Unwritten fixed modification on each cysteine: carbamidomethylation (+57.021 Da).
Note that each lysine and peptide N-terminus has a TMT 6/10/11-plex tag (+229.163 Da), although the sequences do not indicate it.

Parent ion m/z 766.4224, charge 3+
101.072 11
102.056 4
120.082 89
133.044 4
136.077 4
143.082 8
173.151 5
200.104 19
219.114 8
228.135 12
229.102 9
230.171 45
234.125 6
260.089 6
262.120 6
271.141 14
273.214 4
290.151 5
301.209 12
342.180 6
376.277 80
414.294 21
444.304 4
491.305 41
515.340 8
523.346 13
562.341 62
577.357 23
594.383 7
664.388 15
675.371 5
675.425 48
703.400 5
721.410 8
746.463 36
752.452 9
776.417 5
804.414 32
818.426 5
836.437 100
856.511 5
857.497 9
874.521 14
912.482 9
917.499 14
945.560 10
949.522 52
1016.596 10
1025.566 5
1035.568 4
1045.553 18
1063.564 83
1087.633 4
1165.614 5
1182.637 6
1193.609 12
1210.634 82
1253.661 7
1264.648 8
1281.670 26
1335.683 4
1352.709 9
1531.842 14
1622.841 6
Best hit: AIYSGDLNFAAAQALADK, probability 99%
PTMs: only the fixed ones; Calculated mass: 2296.2469 Da; Explained intensity: 87%; Backbone bonds with an ion: 17 of 17; Species: Cupriavidus necator; Observed mass: 2296.245 Da; Stretches of unproven order: none
Matched peaks:
376.277,y1
491.305,y2
562.341,y3
675.425,y4
746.463,y5
874.521,y6
945.560,y7
1016.596,y8
1087.633,y9
301.209,b1
414.294,b2
577.357,b3
664.388,b4
721.410,b5
836.437,b6
949.522,b7
1063.564,b8
1210.634,b9
1281.670,b10
1352.709,b11
1622.841,b14
856.511,y6-H2O
857.497,y6-NH3
703.400,b5-H2O
818.426,b6-H2O
1045.553,b8-H2O
1193.609,b9-NH3
1264.648,b10-NH3
1335.683,b11-NH3
273.214,a1
1035.568,a8
1182.637,a9
143.082,internal AA
200.104,internal AQ
219.114,internal FA
228.135,internal LN
234.125,internal NF-CO
260.089,internal SGD
262.120,internal NF
271.141,internal AAQ
290.151,internal FAA
342.180,internal AAAQ
101.072,immonium Q
120.082,immonium F
136.077,immonium Y
230.171,intact tag

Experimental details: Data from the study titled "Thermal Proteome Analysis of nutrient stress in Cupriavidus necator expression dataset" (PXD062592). The sample was taken from Cupriavidus necator H16. Sample conditions: strain: H16; material: cells. Proteins were digested with trypsin. For these measurements the instrument was Q Exactive. These are deconvoluted peaks, so an ion of higher charge, the precursor included, can appear at its 1+ m/z.